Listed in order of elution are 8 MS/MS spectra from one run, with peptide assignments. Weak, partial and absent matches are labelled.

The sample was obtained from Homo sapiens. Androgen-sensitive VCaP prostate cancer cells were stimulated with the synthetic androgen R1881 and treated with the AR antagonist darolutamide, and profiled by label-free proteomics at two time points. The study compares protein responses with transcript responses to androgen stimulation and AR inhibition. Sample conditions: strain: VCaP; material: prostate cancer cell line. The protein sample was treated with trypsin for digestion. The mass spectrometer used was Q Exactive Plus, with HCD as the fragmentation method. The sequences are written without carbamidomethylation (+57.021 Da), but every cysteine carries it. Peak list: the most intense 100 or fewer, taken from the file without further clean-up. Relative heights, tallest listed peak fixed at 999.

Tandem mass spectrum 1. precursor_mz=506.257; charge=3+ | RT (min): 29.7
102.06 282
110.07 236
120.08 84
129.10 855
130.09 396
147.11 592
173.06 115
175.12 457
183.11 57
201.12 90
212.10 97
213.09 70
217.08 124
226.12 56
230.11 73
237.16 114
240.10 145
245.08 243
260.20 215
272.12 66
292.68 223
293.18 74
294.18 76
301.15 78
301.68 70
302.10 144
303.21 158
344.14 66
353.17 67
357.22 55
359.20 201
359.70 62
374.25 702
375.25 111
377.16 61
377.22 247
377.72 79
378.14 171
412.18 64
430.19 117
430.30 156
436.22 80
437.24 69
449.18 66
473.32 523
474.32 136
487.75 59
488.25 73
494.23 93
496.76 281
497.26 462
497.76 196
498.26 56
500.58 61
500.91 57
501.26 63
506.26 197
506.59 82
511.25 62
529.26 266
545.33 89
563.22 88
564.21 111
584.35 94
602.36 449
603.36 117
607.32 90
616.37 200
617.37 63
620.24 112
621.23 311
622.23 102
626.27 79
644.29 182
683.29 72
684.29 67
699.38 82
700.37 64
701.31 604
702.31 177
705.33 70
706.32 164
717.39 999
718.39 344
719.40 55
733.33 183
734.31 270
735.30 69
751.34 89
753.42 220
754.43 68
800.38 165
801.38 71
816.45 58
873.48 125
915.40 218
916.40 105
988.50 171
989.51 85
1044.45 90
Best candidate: KGDEVDGVDEVAK[Formyl]K (favoured, 75%) or another sequence or form (outside chance, 25%)
Fragment assignments: [(102.06, "imm E"), (129.10, "y_1-H2O"), (130.09, "y_1-NH3"), (147.11, "y_1"), (237.16, "y_4++"), (272.12, "internal-VDG"), (292.68, "y_5-H2O++"), (293.18, "y_5-H2O++ 13C"), (301.15, "b_3"), (301.68, "y_5++"), (302.10, "internal-GDE"), (344.14, "internal-DEV"), (357.22, "y_3-NH3"), (359.20, "y_6++"), (359.70, "y_6++ 13C"), (412.18, "b_4-H2O"), (430.19, "b_4"), (437.24, "y_8++"), (473.32, "y_4"), (474.32, "y_4 13C"), (500.58, "parent-NH3+++"), (511.25, "b_5-H2O"), (529.26, "b_5"), (584.35, "y_5-H2O"), (602.36, "y_5"), (603.36, "y_5 13C"), (626.27, "b_6-H2O"), (644.29, "b_6"), (683.29, "b_7-H2O"), (684.29, "b_7-NH3"), (699.38, "y_6-H2O"), (700.37, "y_6-NH3"), (701.31, "b_7"), (702.31, "b_7 13C"), (717.39, "y_6"), (718.39, "y_6 13C"), (719.40, "y_6 13C2"), (800.38, "b_8"), (801.38, "b_8 13C"), (816.45, "y_7"), (873.48, "y_8"), (915.40, "b_9"), (916.40, "b_9 13C"), (988.50, "y_9"), (989.51, "y_9 13C"), (1044.45, "b_10")]

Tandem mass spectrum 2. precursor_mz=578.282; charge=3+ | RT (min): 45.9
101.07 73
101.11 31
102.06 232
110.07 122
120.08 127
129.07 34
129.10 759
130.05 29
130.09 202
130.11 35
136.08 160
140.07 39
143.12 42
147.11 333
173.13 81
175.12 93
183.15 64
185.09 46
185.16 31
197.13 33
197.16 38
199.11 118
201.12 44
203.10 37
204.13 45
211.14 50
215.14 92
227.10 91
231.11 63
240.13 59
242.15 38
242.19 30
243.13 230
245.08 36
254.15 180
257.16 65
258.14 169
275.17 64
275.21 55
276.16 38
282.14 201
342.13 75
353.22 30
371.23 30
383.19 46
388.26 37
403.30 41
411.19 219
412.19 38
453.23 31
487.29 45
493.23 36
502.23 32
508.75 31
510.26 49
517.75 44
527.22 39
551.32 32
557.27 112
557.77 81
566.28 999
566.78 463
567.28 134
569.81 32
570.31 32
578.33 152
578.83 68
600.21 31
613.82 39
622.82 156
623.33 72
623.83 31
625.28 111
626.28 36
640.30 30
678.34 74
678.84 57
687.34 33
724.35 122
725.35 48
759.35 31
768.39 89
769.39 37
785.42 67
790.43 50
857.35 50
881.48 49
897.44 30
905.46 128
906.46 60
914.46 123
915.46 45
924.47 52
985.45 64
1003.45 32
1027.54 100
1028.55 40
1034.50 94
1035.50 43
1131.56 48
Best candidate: EDLELPEDEEEKKK as its M+2 isotope (secure, 99%)
Fragment assignments: [(101.11, "imm K"), (102.06, "a_1"), (129.10, "y_1-H2O"), (130.09, "y_1-NH3"), (130.11, "y_1-H2O 13C"), (147.11, "y_1"), (245.08, "b_2"), (275.21, "y_2"), (342.13, "internal-PED"), (403.30, "y_3"), (453.23, "y_7++"), (508.75, "y_8-H2O++"), (517.75, "y_8++"), (557.27, "y_9-H2O++"), (557.77, "y_9-H2O++ 13C"), (566.28, "y_9++"), (566.78, "y_9++ 13C"), (567.28, "y_9++ 13C2"), (600.21, "internal-PEDEE"), (613.82, "y_10-H2O++"), (622.82, "y_10++"), (623.33, "y_10++ 13C"), (623.83, "y_10++ 13C2"), (678.34, "y_11-H2O++"), (678.84, "y_11-H2O++ 13C"), (687.34, "y_11++"), (790.43, "y_6"), (905.46, "y_7"), (906.46, "y_7 13C"), (1034.50, "y_8"), (1035.50, "y_8 13C"), (1131.56, "y_9")]

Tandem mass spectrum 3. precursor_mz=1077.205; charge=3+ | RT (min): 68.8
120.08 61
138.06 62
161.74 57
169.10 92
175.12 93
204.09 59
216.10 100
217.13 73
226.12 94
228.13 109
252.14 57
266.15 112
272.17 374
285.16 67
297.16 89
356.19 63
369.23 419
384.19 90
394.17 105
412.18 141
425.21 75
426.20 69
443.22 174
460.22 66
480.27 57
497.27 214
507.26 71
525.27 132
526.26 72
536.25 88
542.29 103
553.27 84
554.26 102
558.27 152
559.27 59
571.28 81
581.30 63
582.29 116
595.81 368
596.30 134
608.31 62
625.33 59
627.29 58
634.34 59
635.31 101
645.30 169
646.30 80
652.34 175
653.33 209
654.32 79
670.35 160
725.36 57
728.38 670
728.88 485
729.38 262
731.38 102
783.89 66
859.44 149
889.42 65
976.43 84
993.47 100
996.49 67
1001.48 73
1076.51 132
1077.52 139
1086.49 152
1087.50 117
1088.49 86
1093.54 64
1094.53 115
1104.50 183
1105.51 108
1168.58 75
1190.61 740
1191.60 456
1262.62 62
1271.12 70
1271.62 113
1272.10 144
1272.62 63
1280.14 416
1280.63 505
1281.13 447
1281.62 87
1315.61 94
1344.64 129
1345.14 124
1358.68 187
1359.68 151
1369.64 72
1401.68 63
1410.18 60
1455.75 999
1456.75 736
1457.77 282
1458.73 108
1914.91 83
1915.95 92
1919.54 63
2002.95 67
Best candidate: VGGTNLGAPGAFGQSPFSQPPAPPHQNTFPPR as its M+1 isotope (uncertain, 50%) or VGGTNLGAPGAFGQSPFSQ[Deamidated]PPAPPHQNTFPPR (outside chance, 30%) or VGGTNLGAPGAFGQ[Deamidated]SPFSQPPAPPHQNTFPPR (outside chance, 10%) or another sequence or form (outside chance, 10%)
Fragment assignments (best match): [(120.08, "imm F"), (169.10, "internal-AP"), (175.12, "y_1"), (216.10, "internal-TN"), (226.12, "internal-QP"), (228.13, "internal-NL"), (266.15, "internal-PPA"), (272.17, "y_2"), (285.16, "internal-NLG"), (297.16, "b_4-H2O"), (356.19, "internal-NLGA"), (369.23, "y_3"), (412.18, "b_5-NH3"), (460.22, "internal-QSPF"), (525.27, "b_6-NH3"), (542.29, "b_6"), (558.27, "internal-PGAFGQ"), (559.27, "internal-PGAFGQ 13C"), (581.30, "b_7-H2O"), (582.29, "b_7-NH3"), (595.81, "y_10++"), (652.34, "b_8-H2O"), (653.33, "b_8-NH3"), (654.32, "internal-PFSQPP"), (670.35, "b_8"), (728.38, "y_13++"), (728.88, "y_13++ 13C"), (729.38, "y_13++ 13C2"), (731.38, "y_6"), (783.89, "y_14-NH3++"), (859.44, "y_7"), (996.49, "y_8"), (1001.48, "y_18++"), (1093.54, "y_9"), (1094.53, "y_9 13C"), (1190.61, "y_10"), (1191.60, "y_10 13C"), (1271.12, "y_24-H2O++"), (1271.62, "y_24-H2O++ 13C"), (1280.14, "y_24++"), (1280.63, "y_24++ 13C"), (1281.13, "y_24++ 13C2"), (1358.68, "y_12"), (1359.68, "y_12 13C"), (1455.75, "y_13"), (1456.75, "y_13 13C")]

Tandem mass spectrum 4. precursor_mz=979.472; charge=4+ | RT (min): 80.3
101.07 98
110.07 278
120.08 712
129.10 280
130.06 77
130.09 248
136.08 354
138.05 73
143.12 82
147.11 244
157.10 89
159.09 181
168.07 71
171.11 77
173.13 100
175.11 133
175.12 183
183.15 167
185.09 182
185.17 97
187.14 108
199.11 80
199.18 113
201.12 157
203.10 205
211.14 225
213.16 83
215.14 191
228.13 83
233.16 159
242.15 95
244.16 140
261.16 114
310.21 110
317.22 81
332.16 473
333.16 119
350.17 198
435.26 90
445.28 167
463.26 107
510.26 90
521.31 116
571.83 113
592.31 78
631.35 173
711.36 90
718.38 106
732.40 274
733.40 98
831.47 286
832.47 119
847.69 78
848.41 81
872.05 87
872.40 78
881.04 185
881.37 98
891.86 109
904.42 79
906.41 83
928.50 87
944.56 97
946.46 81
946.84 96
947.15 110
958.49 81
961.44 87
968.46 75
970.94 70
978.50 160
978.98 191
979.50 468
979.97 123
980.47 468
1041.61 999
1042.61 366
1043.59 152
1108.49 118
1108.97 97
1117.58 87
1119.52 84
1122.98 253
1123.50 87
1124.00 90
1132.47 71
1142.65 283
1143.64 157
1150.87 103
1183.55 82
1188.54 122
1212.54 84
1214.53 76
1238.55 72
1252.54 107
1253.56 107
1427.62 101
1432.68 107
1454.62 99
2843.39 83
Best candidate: TTFIFTSDHGMTDWGSHGAGHPSETLTPLVTWGAGIK as its M+2 isotope (probable, 90%)
Fragment assignments: [(110.07, "imm H"), (120.08, "imm F"), (129.10, "y_1-H2O"), (130.09, "y_1-NH3"), (143.12, "internal-GI-CO"), (147.11, "y_1"), (159.09, "imm W"), (171.11, "internal-GI"), (173.13, "internal-VT-CO"), (175.11, "a_2"), (183.15, "internal-PL-CO"), (185.09, "b_2-H2O"), (185.17, "internal-LV-CO"), (187.14, "internal-TL-CO"), (199.11, "internal-TP"), (201.12, "internal-VT"), (203.10, "b_2"), (211.14, "internal-PL"), (213.16, "internal-LV"), (215.14, "internal-TL"), (233.16, "internal-FI-CO"), (242.15, "internal-AGI"), (261.16, "internal-FI"), (310.21, "internal-PLV"), (317.22, "y_3"), (332.16, "b_3-H2O"), (333.16, "b_3-H2O 13C"), (350.17, "b_3"), (435.26, "a_4"), (445.28, "y_5"), (463.26, "b_4"), (521.31, "y_10++"), (571.83, "y_11++"), (592.31, "b_5-H2O"), (631.35, "y_6"), (711.36, "b_6"), (732.40, "y_7"), (733.40, "y_7 13C"), (831.47, "y_8"), (832.47, "y_8 13C"), (944.56, "y_9"), (1041.61, "y_10"), (1042.61, "y_10 13C"), (1142.65, "y_11"), (1150.87, "y_33+++"), (1214.53, "b_23++"), (1238.55, "b_11"), (1427.62, "b_27-H2O++"), (1454.62, "b_13")]

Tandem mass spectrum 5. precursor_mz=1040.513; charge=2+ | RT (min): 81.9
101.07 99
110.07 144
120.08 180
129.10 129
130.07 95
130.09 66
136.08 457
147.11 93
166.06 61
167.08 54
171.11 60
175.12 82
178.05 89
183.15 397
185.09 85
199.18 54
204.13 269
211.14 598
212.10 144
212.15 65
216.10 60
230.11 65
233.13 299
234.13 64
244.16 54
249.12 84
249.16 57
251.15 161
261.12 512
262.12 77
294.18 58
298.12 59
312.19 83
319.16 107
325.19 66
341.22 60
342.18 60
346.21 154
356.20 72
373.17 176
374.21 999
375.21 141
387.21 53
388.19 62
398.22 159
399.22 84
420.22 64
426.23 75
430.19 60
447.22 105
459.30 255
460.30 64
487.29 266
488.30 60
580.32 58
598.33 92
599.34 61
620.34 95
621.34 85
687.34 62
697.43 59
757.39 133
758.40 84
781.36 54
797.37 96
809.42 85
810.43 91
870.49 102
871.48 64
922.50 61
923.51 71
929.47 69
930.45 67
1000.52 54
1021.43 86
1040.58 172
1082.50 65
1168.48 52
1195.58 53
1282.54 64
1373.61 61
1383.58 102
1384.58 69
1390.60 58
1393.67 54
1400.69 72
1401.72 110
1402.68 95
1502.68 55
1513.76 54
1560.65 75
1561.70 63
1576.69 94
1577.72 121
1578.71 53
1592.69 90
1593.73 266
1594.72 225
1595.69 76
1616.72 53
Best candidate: IPYLPITNFNQNW[Dioxidation]QDGK (favoured, 70%) or another sequence or form (outside chance, 30%)
Fragment assignments: [(101.07, "imm Q"), (120.08, "imm F"), (129.10, "y_1-H2O"), (130.09, "y_1-NH3"), (136.08, "imm Y"), (147.11, "y_1"), (183.15, "a_2"), (204.13, "y_2"), (211.14, "b_2"), (212.15, "b_2 13C"), (216.10, "internal-TN"), (233.13, "internal-PY-CO"), (261.12, "internal-PY"), (262.12, "internal-PY 13C"), (294.18, "internal-PIT-H2O"), (312.19, "internal-PIT"), (319.16, "y_3"), (346.21, "a_3"), (356.20, "b_3-H2O"), (374.21, "b_3"), (375.21, "b_3 13C"), (426.23, "internal-PITN"), (430.19, "y_4-NH3"), (447.22, "y_4"), (459.30, "a_4"), (460.30, "a_4 13C"), (487.29, "b_4"), (488.30, "b_4 13C"), (687.34, "internal-PITNFN"), (697.43, "b_6"), (797.37, "y_13++"), (1021.43, "y_8"), (1168.48, "y_9"), (1282.54, "y_10"), (1383.58, "y_11"), (1384.58, "y_11 13C"), (1576.69, "y_13-NH3"), (1593.73, "y_13"), (1594.72, "y_13 13C")]

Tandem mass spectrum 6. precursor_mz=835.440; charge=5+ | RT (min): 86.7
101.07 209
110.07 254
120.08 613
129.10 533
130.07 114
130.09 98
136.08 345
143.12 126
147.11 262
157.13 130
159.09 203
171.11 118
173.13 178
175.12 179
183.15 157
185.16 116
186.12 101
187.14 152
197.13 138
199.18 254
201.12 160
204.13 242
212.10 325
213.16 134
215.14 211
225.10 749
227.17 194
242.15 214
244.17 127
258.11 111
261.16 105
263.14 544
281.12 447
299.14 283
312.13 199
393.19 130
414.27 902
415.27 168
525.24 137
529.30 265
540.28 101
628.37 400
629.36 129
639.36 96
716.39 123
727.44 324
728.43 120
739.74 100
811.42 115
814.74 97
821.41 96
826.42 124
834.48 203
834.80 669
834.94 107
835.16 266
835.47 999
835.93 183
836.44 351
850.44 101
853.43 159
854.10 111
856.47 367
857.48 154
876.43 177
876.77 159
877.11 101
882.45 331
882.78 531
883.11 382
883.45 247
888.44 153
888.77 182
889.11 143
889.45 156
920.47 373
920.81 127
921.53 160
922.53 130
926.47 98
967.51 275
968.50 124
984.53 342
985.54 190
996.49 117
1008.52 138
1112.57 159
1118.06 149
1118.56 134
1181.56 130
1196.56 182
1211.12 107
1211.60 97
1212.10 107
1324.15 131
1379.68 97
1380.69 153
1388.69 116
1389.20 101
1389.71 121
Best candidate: SHSVGGPLQNIDFTQRPFHGISTVSLPNSLQEVVDPLGK as its M+2 isotope (favoured, 80%) or SHSVGGPLQN[Deamidated]IDFTQRPFHGISTVSLPNSLQEVVDPLGK as its M+1 isotope (outside chance, 5%) or another sequence or form (outside chance, 15%)
Fragment assignments (best match): [(101.07, "imm Q"), (110.07, "imm H"), (120.08, "imm F"), (129.10, "y_1-H2O"), (130.09, "y_1-NH3"), (147.11, "y_1"), (186.12, "y_2-H2O"), (204.13, "y_2"), (212.10, "internal-GGP"), (225.10, "b_2"), (281.12, "internal-PNS-H2O"), (299.14, "internal-PNS"), (312.13, "b_3"), (393.19, "b_4-H2O"), (414.27, "y_4"), (415.27, "y_4 13C"), (525.24, "b_6"), (529.30, "y_5"), (540.28, "internal-PNSLQ"), (628.37, "y_6"), (727.44, "y_7"), (826.42, "b_23+++"), (856.47, "y_8"), (857.48, "y_8 13C"), (888.44, "b_25+++"), (888.77, "b_25+++ 13C"), (889.11, "b_25+++ 13C2"), (889.45, "b_25+++ 13C3"), (967.51, "y_9-NH3"), (984.53, "y_9"), (985.54, "y_9 13C"), (996.49, "b_28+++"), (1379.68, "b_26-H2O++"), (1388.69, "b_26++"), (1389.20, "b_26++ 13C"), (1389.71, "b_26++ 13C2")]

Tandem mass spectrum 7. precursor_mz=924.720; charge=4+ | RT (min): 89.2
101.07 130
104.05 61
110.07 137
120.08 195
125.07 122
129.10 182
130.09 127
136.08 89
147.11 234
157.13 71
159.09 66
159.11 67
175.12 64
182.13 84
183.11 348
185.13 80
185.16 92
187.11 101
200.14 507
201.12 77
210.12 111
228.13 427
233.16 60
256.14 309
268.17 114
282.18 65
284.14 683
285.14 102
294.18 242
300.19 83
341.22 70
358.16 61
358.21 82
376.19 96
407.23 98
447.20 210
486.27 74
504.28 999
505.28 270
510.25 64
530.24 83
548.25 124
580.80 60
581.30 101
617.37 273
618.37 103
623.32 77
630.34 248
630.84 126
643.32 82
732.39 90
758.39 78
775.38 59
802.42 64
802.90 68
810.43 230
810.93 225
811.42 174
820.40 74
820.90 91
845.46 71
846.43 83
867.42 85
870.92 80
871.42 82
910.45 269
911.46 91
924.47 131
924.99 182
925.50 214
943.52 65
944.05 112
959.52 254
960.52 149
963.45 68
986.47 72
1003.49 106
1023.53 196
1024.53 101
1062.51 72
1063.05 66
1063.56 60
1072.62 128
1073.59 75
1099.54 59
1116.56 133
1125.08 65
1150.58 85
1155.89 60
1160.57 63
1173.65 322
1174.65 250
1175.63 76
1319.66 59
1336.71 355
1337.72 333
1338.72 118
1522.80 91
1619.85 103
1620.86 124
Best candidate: GPLPLSSQHRGDADQASNILASFGLSARDLDELSR as its M+2 isotope (outside chance, 30%) or GPLPLSSQHRGDADQASN[Deamidated]ILASFGLSARDLDELSR as its M+1 isotope (outside chance, 20%) or GPLPLSSQHRGDADQ[Deamidated]ASNILASFGLSARDLDELSR as its M+1 isotope (outside chance, 5%) or another sequence or form (uncertain, 45%)
Fragment assignments (best match): [(101.07, "imm Q"), (110.07, "imm H"), (120.08, "imm F"), (175.12, "y_1"), (268.17, "b_3"), (358.21, "y_3-NH3"), (486.27, "y_4-H2O"), (504.28, "y_4"), (505.28, "y_4 13C"), (581.30, "y_10++"), (623.32, "b_12++"), (732.39, "y_6"), (1023.53, "y_19-H2O++"), (1073.59, "b_10"), (1099.54, "b_22-H2O++")]

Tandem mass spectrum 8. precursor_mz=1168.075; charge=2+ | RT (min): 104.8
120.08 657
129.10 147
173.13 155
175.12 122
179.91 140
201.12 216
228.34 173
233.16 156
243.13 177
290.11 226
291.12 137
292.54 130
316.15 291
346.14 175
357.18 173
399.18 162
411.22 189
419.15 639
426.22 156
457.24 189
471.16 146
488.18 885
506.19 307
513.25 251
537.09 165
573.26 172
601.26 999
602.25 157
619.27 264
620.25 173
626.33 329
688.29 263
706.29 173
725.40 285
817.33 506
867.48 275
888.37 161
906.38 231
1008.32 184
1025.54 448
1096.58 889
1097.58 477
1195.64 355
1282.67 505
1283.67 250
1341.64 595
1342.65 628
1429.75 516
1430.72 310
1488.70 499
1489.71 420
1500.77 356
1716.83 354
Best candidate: [Formyl]-NFESLSEAFSVASAAAVLSHNR (probable, 90%)
Fragment assignments: [(120.08, "imm F"), (173.13, "internal-SL-CO"), (175.12, "y_1"), (201.12, "internal-SL"), (290.11, "b_2"), (419.15, "b_3"), (426.22, "y_3"), (488.18, "b_4-H2O"), (506.19, "b_4"), (513.25, "y_4"), (601.26, "b_5-H2O"), (602.25, "b_5-NH3"), (619.27, "b_5"), (626.33, "y_5"), (688.29, "b_6-H2O"), (706.29, "b_6"), (725.40, "y_6"), (817.33, "b_7-H2O"), (867.48, "y_8"), (888.37, "b_8-H2O"), (906.38, "b_8"), (1025.54, "y_10"), (1096.58, "y_11"), (1097.58, "y_11 13C"), (1195.64, "y_12"), (1282.67, "y_13"), (1283.67, "y_13 13C"), (1429.75, "y_14"), (1500.77, "y_15"), (1716.83, "y_17")]